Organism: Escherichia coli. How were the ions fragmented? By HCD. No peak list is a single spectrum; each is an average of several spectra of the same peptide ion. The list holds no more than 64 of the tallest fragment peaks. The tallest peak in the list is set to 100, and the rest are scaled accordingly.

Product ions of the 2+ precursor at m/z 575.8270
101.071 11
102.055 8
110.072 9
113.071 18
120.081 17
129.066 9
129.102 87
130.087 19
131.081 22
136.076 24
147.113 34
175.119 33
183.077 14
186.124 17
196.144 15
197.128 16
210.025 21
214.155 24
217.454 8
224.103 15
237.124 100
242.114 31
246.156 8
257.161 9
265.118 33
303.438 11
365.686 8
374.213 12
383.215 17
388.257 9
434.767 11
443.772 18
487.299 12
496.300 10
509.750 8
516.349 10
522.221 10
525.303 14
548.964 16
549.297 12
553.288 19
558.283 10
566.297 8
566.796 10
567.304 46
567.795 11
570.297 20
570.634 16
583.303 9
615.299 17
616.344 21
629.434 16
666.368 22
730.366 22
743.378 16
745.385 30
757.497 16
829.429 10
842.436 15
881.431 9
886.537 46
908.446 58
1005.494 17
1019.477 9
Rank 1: TYEQIKAAVK
Confidence in the match: 99%
Not ruled out: n/a
Explained intensity: 40%; Bond coverage: 7 of 9; From protein: Glyceraldehyde-3-phosphate dehydrogenase A (gapA, P0A9B2); Protein's organism: Escherichia coli
Fragment assignments: {"a2": 237.12, "y1-H2O": 129.10, "y8": 886.54, "y1": 147.11, "b2": 265.12, "b6-H2O": 745.39, "immonium Y": 136.08, "y1-NH3": 130.09, "y8++": 443.77, "y7": 757.50, "y6": 629.43, "y9++": 525.30, "y8-H2O++": 434.77, "immonium Q": 101.07, "y5": 516.35, "b4": 522.22, "y4": 388.26, "immonium E": 102.06}